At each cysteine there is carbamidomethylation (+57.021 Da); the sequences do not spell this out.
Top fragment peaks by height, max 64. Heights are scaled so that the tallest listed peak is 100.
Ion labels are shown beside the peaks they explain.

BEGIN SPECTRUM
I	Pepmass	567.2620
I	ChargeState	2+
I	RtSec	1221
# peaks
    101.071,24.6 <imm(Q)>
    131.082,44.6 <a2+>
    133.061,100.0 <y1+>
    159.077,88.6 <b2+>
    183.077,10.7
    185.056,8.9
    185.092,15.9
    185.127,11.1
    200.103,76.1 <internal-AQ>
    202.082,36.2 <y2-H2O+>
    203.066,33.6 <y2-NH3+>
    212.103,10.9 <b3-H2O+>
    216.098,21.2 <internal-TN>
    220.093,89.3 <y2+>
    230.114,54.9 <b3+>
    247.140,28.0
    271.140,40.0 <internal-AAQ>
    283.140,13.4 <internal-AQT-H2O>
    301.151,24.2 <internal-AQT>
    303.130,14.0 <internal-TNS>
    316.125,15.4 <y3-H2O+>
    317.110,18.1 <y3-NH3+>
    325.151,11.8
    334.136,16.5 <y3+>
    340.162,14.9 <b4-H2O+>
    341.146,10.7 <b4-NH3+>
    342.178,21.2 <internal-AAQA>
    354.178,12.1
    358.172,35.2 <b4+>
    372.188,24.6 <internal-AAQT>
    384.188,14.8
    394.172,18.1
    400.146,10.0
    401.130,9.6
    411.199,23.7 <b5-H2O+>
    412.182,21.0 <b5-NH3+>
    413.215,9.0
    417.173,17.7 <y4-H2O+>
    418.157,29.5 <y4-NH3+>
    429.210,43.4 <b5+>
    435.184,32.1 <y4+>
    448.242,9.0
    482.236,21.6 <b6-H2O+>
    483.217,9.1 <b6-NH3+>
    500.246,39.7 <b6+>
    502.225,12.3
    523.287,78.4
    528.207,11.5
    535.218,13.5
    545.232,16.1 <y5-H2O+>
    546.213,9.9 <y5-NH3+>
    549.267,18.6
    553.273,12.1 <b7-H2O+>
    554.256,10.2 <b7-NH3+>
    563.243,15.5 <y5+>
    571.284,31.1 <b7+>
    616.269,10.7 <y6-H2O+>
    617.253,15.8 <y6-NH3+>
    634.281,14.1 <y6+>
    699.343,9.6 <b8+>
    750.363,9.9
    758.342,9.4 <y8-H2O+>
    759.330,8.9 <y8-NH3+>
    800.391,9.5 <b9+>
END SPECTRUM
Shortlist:
* SAAQAAAQTNSN (very high)
Calculated monoisotopic mass: 1132.5109 Da
Explained intensity: 80%
Cleavages seen: 10 of 11
Protein's organism: Homo sapiens
Observed mass: 1132.509 Da

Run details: Sampled organism(s): Homo sapiens. Experimental condition: material: cells; strain: 143B.TK- and its rho0 derivative (mixed); method: SILAC labelling, Q Exactive; silac mix: rho0 cells versus parental 143B.TK- cells. Tandem mass spectra were obtained by HCD.